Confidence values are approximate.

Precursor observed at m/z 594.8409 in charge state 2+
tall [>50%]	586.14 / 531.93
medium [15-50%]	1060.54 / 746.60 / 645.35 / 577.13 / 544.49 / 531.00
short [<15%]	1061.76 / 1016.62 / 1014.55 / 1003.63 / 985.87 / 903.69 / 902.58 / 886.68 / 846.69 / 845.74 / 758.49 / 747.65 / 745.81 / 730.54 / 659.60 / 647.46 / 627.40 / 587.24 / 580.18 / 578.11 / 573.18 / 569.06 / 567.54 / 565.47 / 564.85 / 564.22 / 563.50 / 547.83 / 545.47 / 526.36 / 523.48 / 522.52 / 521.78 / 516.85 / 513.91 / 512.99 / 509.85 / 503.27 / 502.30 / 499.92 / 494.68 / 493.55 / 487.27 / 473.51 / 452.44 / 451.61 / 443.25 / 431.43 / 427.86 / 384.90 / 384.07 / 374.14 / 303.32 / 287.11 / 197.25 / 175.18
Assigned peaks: precursor-H2O++ at 586.14, y5 at 544.49, y11++ at 531.00, y7 at 746.60, b7 at 645.35, y11 at 1060.54, y5 isotope at 545.47, y10++ or a6 at 502.30, y9 at 902.58, y7 isotope at 747.65, y6 at 659.60, b7-H2O at 627.40, y4 at 431.43, y9 isotope at 903.69, y3 at 303.32, y8 at 845.74, b8 at 758.49, y10 at 1003.63, b9 at 886.68, b11 at 1014.55, y1 at 175.18
Possible identities:
- KGTGVSDIKGAR - very strong
Modifications: none
Calculated monoisotopic mass: 1187.6622 Da
Precursor mass error: +4.2 ppm
Matched intensity: 54%
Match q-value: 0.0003
Protein's organism: Rhizobium leguminosarum
Precursor neutral mass: 1187.667 Da
Order not shown by the fragments: G10-A11

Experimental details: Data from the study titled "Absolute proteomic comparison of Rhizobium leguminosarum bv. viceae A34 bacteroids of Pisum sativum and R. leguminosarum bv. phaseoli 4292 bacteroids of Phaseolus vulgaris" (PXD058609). Conditions of this sample: material: root nodule bacteroids. The peptides come from proteins digested with trypsin. Note that the data were acquired on LTQ Orbitrap with CID fragmentation. Low-resolution MS/MS; allow 0.5 m/z on fragment masses.